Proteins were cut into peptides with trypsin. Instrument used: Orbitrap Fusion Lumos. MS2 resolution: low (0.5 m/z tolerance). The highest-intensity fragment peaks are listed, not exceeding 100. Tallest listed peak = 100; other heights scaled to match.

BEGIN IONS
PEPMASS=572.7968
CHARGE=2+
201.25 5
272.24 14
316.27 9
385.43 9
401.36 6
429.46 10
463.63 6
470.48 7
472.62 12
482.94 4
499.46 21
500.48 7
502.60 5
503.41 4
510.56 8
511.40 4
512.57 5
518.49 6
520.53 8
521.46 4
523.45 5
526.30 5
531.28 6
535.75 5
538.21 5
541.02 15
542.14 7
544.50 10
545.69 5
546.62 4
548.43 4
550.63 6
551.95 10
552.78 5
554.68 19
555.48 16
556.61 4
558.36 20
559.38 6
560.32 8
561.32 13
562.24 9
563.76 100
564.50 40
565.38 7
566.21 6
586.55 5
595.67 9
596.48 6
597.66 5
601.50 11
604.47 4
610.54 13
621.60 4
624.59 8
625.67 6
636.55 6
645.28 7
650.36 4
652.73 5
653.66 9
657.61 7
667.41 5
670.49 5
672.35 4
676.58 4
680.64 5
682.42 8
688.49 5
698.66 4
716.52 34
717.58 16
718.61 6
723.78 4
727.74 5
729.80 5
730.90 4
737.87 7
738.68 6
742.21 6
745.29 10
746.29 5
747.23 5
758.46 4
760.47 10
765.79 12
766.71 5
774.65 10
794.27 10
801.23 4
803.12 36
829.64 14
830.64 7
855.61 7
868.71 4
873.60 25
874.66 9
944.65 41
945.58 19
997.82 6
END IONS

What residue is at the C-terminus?
Arginine, R.

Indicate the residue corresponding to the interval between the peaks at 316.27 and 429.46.
Here the gap is 113.19, a match for leucine or isoleucine (L/I) with its residue mass of 113.08.

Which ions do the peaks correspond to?
272.24: y2, 385.43: y3, 500.48: y4, 601.50: y5, 716.52: y6, 829.64: y7, 944.65: y8, 201.25: b2, 316.27: b3, 429.46: b4, 544.50: b5, 760.47: b7, 873.60: b8, 855.61: b8-H2O, 401.36: a4, 563.76: p-H2O++, 545.69: b5 13C, 717.58: y6 13C, 830.64: y7 13C, 874.66: b8 13C, 945.58: y8 13C

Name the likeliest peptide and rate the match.
1. SLDIDTDIPR | 99%

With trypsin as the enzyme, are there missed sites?
The peptide contains none.

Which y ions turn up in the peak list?
y2, y3, y4, y5, y6, y7 and y8.

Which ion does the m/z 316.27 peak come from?
The signal at m/z 316.27 is annotated b3: the first 3 residues (SLD), charge 1+.

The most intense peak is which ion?
For m/z 563.76, the assignment is p-H2O++: the whole peptide after loss of water.